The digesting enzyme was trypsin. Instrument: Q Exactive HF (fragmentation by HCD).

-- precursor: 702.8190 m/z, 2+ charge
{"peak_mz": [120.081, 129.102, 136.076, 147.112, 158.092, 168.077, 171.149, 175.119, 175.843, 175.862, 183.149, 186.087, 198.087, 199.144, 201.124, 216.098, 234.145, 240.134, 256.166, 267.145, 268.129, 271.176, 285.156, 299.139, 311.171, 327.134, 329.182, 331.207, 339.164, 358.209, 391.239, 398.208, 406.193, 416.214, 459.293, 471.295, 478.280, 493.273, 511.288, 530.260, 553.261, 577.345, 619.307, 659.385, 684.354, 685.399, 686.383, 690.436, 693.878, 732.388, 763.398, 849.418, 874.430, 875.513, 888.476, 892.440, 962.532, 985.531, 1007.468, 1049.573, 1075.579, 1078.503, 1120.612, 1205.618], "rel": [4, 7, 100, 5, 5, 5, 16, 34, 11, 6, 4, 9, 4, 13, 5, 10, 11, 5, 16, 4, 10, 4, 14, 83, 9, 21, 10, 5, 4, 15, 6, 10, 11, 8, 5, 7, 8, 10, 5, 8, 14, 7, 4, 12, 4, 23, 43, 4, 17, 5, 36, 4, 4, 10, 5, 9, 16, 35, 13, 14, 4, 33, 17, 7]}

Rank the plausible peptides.
YYADEPLFGDSK
Posterior probability: 99%

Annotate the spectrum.
imm. F (120.081) | y1-H2O (129.102) | imm. Y (136.076) | y1 (147.112) | y2 (234.145) | a2 (299.139) | b2 (327.134) | y4 (406.193) | y5 (553.261) | y7 (763.398) | y8-H2O (874.430) | y8 (892.440) | y9 (1007.468) | y10 (1078.503)
Apparently also in the isolation window: QGVASSGQIVFGVR/2 at m/z 702.88, with y1 (175.119) | b2 (186.087) | b3 (285.156) | y3 (331.207) | y4 (478.280) | b6 (530.260) | y5 (577.345) | y8 (875.513) | y10 (1049.573) | y11 (1120.612)